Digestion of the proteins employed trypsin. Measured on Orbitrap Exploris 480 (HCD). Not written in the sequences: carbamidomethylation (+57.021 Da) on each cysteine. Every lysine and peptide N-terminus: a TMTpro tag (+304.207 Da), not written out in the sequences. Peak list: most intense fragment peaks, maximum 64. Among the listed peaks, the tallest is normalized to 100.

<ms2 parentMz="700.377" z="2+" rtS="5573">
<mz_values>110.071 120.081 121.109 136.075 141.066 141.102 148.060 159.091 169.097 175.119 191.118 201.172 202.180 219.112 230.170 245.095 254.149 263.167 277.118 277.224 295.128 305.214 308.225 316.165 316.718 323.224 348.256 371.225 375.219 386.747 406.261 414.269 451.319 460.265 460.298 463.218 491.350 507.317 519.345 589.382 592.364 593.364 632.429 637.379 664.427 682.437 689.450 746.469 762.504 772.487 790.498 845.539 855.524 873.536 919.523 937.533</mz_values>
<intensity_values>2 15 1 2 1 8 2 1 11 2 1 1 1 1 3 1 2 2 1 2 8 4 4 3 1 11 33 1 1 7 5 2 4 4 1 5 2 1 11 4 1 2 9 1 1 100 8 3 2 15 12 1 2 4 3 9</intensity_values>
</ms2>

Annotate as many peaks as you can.
148.060 is y1 +E | 295.128 is y2 +F | 463.218 is y4 +PA | 406.261 is b1 +T | 519.345 is b2 +I | 632.429 is b3 +L | 689.450 is b4 +G | 790.498 is b5 +T | 937.533 is b6 +M(ox) | 277.118 is y2-H2O | 772.487 is b5-H2O | 873.536 is b6-CH4SO | 919.523 is b6-H2O | 491.350 is a2 | 762.504 is a5 | 316.165 is PAF internal | 120.081 is immonium F | 305.214 is whole tag

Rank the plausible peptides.
TILGTM(ox)PAFE [very high, 99%]

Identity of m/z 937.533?
Ion: b6. m/z: 937.533. Corresponds to the first 6 residues (TILGTM), charge 1+.

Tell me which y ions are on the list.
y1, y2 and y4.

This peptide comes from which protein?
Apolipoprotein B-100 (APOB, P04114), residues 2592 to 2601.

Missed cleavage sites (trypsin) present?
It has none.